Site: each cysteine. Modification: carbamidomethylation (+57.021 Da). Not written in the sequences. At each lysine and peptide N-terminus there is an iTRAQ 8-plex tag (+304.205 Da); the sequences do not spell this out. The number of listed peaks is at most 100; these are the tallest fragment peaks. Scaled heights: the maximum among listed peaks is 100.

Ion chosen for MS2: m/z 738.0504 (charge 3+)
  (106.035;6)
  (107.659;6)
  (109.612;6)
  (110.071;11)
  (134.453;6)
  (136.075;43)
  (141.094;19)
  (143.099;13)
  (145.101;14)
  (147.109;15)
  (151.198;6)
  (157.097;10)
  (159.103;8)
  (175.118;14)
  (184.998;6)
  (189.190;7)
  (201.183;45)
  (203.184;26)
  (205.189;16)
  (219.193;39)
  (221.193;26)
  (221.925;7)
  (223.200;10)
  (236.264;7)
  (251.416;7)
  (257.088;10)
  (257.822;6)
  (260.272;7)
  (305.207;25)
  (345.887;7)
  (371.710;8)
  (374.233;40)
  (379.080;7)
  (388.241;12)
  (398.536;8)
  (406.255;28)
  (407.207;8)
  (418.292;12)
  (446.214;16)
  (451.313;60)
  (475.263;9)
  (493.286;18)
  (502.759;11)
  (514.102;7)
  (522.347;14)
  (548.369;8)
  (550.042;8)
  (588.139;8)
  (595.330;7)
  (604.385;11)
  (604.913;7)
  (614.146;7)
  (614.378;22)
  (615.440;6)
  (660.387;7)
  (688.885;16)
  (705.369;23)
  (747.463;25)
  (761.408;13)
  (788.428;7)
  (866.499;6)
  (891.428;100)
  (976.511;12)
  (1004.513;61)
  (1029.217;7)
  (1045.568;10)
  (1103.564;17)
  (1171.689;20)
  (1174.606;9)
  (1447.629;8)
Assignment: TSPDEGIVAYNM(ox)YK, probability 99%
Mods: oxidation on M12
Formula: C84[13C]14H154N22[15N]2O31S
Mass error: -2.2 ppm
Matched intensity: 39%
Bonds covered: 10 of 13
Protein: Uncharacterized protein (PHATRDRAFT_48533, B7G7K9)
Location: 168-181
Interpreted peaks: 136.08: Imm-Y; 305.21: cleaved tag; 406.26: b1; 451.31: y1; 493.29: b2; 614.38: y2; 705.37: b4; 761.41: y3; 891.43: b6; 976.51: a7; 1004.51: b7; 1103.56: b8; 1174.61: b9

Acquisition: Sample species: Phaeodactylum tricornutum. The sample: material: cells. Cleavage enzyme: trypsin. What were the spectra measured on? LTQ Orbitrap Velos.